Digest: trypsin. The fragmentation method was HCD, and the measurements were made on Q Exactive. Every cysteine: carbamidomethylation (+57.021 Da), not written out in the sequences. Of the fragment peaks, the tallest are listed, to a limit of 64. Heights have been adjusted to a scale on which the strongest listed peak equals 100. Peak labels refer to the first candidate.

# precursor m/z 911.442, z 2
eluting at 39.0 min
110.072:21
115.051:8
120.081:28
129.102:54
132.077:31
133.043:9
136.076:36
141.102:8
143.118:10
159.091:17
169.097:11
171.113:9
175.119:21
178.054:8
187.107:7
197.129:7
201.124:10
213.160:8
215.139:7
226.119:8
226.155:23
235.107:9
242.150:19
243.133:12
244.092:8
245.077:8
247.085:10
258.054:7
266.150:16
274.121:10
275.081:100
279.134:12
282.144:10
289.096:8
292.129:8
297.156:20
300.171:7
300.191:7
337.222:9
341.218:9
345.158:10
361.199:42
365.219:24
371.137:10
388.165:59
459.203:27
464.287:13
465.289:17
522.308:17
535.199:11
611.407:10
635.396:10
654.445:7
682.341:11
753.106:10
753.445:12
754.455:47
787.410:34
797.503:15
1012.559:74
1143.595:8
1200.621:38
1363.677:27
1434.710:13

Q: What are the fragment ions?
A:
175.119 → y1 +R
361.199 → y2 +W
787.410 → y6
1012.559 → y8 +PK
1143.595 → y9 +M
1200.621 → y10 +G
1363.677 → y11 +Y
682.341 → y11^2+
1434.710 → y12 +A
275.081 → b2 +NC
388.165 → b3 +L
459.203 → b4 +A
258.054 → b2-NH3
371.137 → b3-NH3
247.085 → a2
201.124 → int(TV)
226.155 → int(PK)
235.107 → int(AY)
274.121 → int(CL)
292.129 → int(AYG)
345.158 → int(CLA)
133.043 → immonium C(cam)
136.076 → immonium Y
159.091 → immonium W

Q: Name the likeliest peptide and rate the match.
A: NCLAYGMPKPTVEWR
Reliability: 99%